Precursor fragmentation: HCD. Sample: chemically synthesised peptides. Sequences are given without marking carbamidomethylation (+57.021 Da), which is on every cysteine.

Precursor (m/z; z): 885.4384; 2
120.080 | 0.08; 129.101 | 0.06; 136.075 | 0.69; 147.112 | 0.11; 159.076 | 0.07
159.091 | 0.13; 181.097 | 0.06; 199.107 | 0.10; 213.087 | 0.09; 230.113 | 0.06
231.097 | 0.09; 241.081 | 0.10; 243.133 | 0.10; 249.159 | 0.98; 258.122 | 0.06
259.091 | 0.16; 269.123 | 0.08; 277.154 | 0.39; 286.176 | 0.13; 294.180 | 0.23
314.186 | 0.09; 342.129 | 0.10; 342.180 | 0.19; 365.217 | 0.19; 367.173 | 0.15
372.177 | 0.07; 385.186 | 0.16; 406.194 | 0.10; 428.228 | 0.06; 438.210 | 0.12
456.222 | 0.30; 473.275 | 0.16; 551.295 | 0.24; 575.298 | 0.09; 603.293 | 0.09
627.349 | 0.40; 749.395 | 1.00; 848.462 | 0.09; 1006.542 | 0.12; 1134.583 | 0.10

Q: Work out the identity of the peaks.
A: 147.112: y1 +K | 294.180: y2 +F | 365.217: y3 +A | 551.295: y4 +W | 749.395: y6 +PT | 848.462: y7 +V | 1134.583: y11 | 277.154: b2 +YL | 406.194: b3 +E | 129.101: y1-H2O | 249.159: a2 | 159.076: TG internal | 181.097: PT-H2O internal | 199.107: PT internal | 213.087: ET-H2O internal | 230.113: TGA internal | 231.097: ET internal | 241.081: EE-H2O internal | 243.133: LE internal | 258.122: WA internal | 259.091: EE internal | 367.173: PTW-H2O internal | 372.177: LEE internal | 385.186: PTW internal | 456.222: PTWA internal | 603.293: PTWAF internal | 120.080: immonium F | 136.075: immonium Y | 159.091: immonium W

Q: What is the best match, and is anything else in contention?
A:
1. YLEETGASAVPTWAFK | 99%

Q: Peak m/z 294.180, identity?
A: The annotation at m/z 294.180 is y2, which stands for the last 2 residues (FK), charge 1+.

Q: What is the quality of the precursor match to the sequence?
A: The calculated m/z is 885.4409, so the error is -2.8 ppm.